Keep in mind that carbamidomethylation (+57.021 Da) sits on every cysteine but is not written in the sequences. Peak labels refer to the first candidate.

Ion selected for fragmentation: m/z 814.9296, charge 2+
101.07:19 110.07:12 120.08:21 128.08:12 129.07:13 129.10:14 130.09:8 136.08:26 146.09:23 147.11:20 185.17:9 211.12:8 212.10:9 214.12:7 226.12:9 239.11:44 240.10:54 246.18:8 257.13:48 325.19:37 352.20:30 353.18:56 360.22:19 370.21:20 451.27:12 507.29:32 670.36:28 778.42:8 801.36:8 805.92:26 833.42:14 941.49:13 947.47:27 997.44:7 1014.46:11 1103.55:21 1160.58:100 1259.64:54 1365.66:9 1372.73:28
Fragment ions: 147.11 [y1 +K] | 246.18 [y2 +V] | 360.22 [y3 +N] | 507.29 [y4 +F] | 670.36 [y5 +Y] | 833.42 [y6 +Y] | 947.47 [y7 +N] | 1103.55 [y9 +GV] | 1160.58 [y10 +G] | 1259.64 [y11 +V] | 1372.73 [y12 +I] | 257.13 [b2 +QQ] | 370.21 [b3 +I] | 129.10 [y1-H2O] | 130.09 [y1-NH3] | 239.11 [b2-H2O] | 240.10 [b2-NH3] | 352.20 [b3-H2O] | 353.18 [b3-NH3] | 451.27 [b4-H2O] | 778.42 [b8-H2O] | 941.49 [b9-H2O] | 1365.66 [b12-H2O] | 101.07 [a1] | 805.92 [parent-H2O++] | 214.12 [internal VN] | 120.08 [immonium F] | 136.08 [immonium Y]
Candidates, best first:
1. QQIVGGVNYYFNVK, probability 0.99
PTMs: none
Mass error: +5.4 ppm
Intensity explained: 83%
Cleavages seen: 11 of 13
Organism: Homo sapiens
Residues the ladder does not order: G6-V7

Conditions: The origin of the sample is Homo sapiens. Sample conditions: material: stimulated saliva; extract: LysC and trypsin digest; method: nano-LC C18 reversed phase, Q Exactive HF, top12 DDA HCD. These are HCD spectra.